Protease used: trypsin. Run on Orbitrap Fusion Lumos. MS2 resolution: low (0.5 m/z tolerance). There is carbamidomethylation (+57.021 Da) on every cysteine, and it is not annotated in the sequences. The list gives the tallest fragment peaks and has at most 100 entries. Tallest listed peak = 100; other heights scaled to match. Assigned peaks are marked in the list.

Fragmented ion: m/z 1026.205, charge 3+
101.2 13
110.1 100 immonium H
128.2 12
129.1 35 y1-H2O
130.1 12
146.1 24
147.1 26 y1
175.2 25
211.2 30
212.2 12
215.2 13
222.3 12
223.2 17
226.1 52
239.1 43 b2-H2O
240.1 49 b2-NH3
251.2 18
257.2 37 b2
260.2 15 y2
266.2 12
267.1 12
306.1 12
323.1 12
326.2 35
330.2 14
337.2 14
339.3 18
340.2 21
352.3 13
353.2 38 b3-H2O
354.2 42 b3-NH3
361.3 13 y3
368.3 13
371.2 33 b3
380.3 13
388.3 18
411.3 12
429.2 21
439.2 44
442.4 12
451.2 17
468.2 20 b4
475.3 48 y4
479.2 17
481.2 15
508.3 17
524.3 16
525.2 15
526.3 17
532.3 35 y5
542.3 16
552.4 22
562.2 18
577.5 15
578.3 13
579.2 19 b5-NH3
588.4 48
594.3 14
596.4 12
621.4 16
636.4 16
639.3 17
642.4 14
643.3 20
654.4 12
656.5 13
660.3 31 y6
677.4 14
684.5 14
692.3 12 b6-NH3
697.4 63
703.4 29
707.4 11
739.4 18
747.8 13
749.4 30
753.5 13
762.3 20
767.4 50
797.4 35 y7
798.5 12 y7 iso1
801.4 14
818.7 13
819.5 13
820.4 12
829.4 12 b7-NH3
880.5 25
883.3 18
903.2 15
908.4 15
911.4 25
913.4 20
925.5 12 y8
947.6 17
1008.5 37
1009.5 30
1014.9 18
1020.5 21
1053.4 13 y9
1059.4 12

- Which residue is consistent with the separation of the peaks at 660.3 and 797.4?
  Delta = 137.1; match: histidine (H) (residue mass 137.1).

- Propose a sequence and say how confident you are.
  QQNPQLHETLLTHLEQLQQHQGNTIK 99%

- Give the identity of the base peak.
  You are looking at immonium H at m/z 110.1, which corresponds to the immonium ion of histidine.

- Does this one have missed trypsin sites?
  No missed sites.

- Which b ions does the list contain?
  b2, b3 and b4.

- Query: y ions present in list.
  y1, y2, y3, y4, y5, y6, y7, y8 and y9.